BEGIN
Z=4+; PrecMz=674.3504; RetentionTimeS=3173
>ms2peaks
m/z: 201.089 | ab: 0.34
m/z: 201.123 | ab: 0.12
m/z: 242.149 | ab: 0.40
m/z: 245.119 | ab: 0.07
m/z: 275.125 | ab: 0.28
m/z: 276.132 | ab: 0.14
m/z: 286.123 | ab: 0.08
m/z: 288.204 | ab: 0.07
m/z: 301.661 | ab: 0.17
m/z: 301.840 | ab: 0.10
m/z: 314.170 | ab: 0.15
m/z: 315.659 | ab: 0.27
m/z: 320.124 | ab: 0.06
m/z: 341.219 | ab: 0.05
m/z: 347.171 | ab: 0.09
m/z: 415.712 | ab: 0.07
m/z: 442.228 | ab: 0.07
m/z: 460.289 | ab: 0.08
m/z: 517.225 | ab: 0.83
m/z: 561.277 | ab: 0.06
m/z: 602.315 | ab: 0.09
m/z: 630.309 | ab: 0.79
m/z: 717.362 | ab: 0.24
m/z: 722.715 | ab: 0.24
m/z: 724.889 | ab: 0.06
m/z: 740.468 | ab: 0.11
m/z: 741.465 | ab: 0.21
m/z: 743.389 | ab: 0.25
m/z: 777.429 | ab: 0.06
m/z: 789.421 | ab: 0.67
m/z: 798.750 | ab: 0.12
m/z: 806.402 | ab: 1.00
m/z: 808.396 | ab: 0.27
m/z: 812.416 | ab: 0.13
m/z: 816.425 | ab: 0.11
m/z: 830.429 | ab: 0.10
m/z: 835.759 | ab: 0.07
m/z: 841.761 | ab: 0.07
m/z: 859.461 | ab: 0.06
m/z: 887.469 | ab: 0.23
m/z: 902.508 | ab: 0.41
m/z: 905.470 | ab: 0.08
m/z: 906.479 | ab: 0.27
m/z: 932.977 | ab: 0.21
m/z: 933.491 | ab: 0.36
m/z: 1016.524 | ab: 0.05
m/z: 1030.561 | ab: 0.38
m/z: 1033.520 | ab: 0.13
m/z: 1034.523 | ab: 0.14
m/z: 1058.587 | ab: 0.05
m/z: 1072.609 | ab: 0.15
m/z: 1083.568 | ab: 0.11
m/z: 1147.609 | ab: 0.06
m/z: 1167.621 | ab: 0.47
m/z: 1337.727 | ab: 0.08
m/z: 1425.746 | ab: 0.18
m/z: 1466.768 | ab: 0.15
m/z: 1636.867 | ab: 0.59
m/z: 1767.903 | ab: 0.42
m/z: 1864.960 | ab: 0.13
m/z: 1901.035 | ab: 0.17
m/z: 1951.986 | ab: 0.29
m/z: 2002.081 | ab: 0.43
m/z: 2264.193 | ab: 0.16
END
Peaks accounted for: [(517.23, "b4"), (630.31, "b5"), (789.42, "y8"), (1636.87, "y16"), (1167.62, "y11"), (1767.90, "y17"), (902.51, "y9"), (242.15, "internal QL"), (1030.56, "y10"), (1951.99, "y19"), (275.13, "b2"), (315.66, "b5++"), (743.39, "b6"), (932.98, "y18++"), (1466.77, "y14"), (1864.96, "y18"), (812.42, "b7-H2O"), (201.12, "internal IS"), (830.43, "b7"), (602.32, "a5"), (460.29, "y4"), (286.12, "internal PMG"), (1337.73, "y13"), (288.20, "y2"), (415.71, "b7++"), (724.89, "y14-H2O++")]
Putative peptide: HHNQLISPMGIEGLHQIGNSAATLR
Conf.: 0.99
Competing matches: none close
Mods: none
Chemical formula: C115H188N38O35S
Theoretical neutral mass: 2693.3820 Da
Source protein: Dipeptidase (SMACR_06589, A0A8S8ZTT7)
Protein positions: 228-252
Observed mass: 2693.372 Da
Another precursor seems to contribute: AELQVPYEELR (2+, m/z 673.85): b3 314.17, b4 442.23, y6 806.40, y7 905.47

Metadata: The sample derives from Sordaria macrospora. Sample details: strain: R19027 (wild type); genotype: wild type; genome: PRJNA391581; material: mycelium; time: 7 days; medium: BMM liquid medium; method: trypsin digestion, pH 8. For digestion, trypsin was used.